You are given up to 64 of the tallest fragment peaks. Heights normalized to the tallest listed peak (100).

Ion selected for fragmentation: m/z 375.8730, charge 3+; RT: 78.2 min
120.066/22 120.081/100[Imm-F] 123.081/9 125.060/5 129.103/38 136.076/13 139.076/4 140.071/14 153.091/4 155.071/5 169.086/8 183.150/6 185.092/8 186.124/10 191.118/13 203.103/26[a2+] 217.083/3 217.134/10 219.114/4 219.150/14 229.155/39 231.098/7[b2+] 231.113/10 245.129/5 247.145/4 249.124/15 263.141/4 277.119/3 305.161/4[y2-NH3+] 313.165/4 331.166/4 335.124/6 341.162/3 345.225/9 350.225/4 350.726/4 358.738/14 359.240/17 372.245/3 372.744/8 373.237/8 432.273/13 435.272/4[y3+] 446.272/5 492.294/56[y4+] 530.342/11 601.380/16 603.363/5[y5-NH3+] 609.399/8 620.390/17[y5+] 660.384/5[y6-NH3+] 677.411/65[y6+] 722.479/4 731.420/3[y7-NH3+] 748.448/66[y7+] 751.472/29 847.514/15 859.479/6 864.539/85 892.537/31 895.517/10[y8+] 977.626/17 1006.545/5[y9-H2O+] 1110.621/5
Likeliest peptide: TEFAGKGLRF
How sure: 99%
Matched intensity: 38% | Bonds covered: 6 of 9 | Protein: Phosphomannomutase 1 (PMM1, Q92871) | Precursor neutral mass: 1124.597 Da | Stretches of unproven order: T1-E2, L8-F10

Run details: The sample was prepared from Homo sapiens. Sample details: material: lung tumor tissue; clinical group: non-small cell lung carcinoma; extract: MHC class I immunoprecipitation (W6/32), eluted peptides. The analysis was done without digesting the sample with a protease. MS used: orbitrap.